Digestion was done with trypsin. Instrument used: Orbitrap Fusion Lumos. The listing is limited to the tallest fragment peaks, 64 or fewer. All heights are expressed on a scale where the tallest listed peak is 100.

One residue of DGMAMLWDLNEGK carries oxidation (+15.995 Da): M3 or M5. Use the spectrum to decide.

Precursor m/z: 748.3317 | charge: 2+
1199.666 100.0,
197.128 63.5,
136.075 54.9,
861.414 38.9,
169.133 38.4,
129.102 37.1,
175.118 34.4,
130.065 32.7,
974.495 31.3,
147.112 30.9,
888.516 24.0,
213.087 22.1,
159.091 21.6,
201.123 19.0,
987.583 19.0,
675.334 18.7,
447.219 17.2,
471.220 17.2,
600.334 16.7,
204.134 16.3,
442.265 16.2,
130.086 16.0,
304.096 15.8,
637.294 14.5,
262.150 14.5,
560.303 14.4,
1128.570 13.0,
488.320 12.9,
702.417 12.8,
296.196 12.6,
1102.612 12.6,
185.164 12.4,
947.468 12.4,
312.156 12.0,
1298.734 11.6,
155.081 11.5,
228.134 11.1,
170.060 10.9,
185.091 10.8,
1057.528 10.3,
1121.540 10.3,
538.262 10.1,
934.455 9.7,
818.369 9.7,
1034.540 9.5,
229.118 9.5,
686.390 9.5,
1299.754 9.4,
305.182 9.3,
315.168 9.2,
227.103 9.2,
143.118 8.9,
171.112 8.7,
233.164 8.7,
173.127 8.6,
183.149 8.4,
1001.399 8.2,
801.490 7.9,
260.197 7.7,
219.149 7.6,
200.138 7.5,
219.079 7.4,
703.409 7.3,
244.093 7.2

Ion(s) b3 at 304.096 and y9 at 1121.540: match for M5, no match for M3. The peptide is DGMAM(ox)LWDLNEGK; the site is M5.

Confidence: near certain
Assigned peaks: 129.10 y1-18; 130.09 y1-17; 147.11 y1; 159.09 imm(W); 204.13 y2; 304.10 b3; 315.17 y3-18; 447.22 y4; 560.30 y5; 675.33 y6; 861.41 y7; 974.50 y8; 1057.53 y9-64; 1121.54 y9; 1128.57 y10-64